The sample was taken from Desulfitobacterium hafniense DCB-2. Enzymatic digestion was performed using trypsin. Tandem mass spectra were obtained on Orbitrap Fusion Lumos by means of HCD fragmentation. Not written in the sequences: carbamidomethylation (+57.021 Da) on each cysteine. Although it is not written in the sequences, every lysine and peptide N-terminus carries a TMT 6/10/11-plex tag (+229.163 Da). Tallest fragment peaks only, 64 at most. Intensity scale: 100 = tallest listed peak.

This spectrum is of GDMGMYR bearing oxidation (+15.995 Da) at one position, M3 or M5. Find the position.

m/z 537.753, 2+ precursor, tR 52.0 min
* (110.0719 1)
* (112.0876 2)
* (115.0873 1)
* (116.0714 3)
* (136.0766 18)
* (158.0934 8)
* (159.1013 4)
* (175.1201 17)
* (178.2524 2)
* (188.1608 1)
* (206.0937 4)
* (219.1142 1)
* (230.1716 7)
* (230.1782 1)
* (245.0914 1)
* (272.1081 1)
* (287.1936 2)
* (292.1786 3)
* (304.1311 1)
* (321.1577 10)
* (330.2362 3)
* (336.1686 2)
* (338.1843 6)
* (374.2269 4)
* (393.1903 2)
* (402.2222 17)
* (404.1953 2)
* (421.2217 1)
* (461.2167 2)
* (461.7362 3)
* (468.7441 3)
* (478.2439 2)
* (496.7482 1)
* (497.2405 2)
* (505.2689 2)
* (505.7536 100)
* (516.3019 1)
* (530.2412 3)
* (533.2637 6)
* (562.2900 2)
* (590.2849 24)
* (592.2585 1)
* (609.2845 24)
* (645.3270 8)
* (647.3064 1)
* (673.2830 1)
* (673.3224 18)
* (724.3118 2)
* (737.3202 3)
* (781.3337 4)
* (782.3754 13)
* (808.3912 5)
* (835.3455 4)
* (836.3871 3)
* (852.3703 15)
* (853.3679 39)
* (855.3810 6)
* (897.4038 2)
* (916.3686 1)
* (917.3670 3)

Checked against b3 at 533.2637 and b4 at 590.2849: M5 fits, no fit for M3. M5 carries the modification: GDMGM[Oxidation]YR.

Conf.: 99%
Annotation:
mz,ion
112.0876,imm. R-NH3
136.0766,imm. Y
158.0934,y1-NH3
175.1201,y1
230.1716,intact tag
287.1936,b1
321.1577,y2-NH3
338.1843,y2
374.2269,a2
402.2222,b2
421.2217,y3-CH4SO
478.2439,y4-CH4SO
505.2689,a3
505.7536,precursor-CH4SO(2+)
533.2637,b3
562.2900,a4
590.2849,b4
609.2845,y5-CH4SO
673.2830,y5
673.3224,b5-CH4SO
724.3118,y6-CH4SO
737.3202,b5
836.3871,b6-CH4SO